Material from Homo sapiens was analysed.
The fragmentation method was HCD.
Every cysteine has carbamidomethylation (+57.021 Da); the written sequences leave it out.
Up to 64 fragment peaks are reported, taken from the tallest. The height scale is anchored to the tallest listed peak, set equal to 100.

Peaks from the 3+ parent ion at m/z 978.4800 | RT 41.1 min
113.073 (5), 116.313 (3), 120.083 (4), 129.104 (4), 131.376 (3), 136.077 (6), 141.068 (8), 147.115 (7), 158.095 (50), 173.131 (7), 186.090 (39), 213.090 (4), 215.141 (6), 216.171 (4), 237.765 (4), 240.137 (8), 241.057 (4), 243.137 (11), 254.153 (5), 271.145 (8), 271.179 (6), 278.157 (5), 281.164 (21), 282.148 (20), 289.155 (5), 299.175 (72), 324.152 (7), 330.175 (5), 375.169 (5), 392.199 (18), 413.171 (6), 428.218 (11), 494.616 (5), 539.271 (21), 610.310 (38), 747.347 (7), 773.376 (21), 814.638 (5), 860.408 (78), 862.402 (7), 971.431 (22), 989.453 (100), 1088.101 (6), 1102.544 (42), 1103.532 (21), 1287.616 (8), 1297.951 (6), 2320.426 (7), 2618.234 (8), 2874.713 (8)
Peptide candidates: {"KAEDEKQRDKVSSKNSLESYAFNMK isolated at M+1": 0.35, "KAEDEKQRDKVSSKN(deam)SLESYAFNMK": 0.30, "KAEDEKQ(deam)RDKVSSKNSLESYAFNMK": 0.25}
Protein's organism: Homo sapiens
Neutral mass: 2932.418 Da (M+1 peak)
Identified fragments (best match):
113.073 5 ?
116.313 3 ?
120.083 4 F immonium
129.104 4 y1-H2O
131.376 3 ?
136.077 6 Y immonium
141.068 8 ?
147.115 7 y1
158.095 50 ?
173.131 7 ?
186.090 39 ?
213.090 4 ?
215.141 6 int. LE-CO
216.171 4 ?
237.765 4 ?
240.137 8 ?
241.057 4 ?
243.137 11 int. LE
254.153 5 ?
271.145 8 ?
271.179 6 ?
278.157 5 y2
281.164 21 ?
282.148 20 ?
289.155 5 ?
299.175 72 ?
324.152 7 ?
330.175 5 ?
375.169 5 ?
392.199 18 y3
413.171 6 ?
428.218 11 ?
494.616 5 ?
539.271 21 y4
610.310 38 y5
747.347 7 ?
773.376 21 y6
814.638 5 ?
860.408 78 y7
862.402 7 ?
971.431 22 ?
989.453 100 y8
1088.101 6 ?
1102.544 42 y9
1103.532 21 ?
1287.616 8 ?
1297.951 6 ?
2320.426 7 ?
2618.234 8 ?
2874.713 8 ?